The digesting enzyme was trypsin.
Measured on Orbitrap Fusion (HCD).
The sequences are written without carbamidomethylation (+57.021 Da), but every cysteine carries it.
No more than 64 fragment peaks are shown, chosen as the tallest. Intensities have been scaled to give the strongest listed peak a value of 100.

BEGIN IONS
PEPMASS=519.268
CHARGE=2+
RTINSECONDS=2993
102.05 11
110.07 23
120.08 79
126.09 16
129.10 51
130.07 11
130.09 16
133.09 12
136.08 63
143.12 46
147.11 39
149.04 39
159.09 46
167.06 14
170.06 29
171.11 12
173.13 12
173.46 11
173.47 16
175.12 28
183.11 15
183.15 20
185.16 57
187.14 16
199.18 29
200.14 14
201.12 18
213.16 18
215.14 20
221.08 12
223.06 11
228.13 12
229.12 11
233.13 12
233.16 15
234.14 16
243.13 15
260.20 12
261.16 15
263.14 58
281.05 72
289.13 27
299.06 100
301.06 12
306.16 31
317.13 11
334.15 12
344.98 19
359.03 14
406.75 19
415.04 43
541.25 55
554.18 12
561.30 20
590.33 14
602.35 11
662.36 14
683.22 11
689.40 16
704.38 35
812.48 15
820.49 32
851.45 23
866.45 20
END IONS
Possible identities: {"WFLEEVSK": "98%"}
Modified residues: none
Intensity explained: 22%
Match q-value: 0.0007
Observed mass: 1036.521 Da
Peak assignments: {"imm F": 120.08, "y1-H2O": 129.10, "imm W": 159.09, "y1": 147.11, "y6": 704.38, "a2": 306.16, "y7": 851.45, "y2": 234.14, "y1-NH3": 130.09, "b2": 334.15, "imm E": 102.05}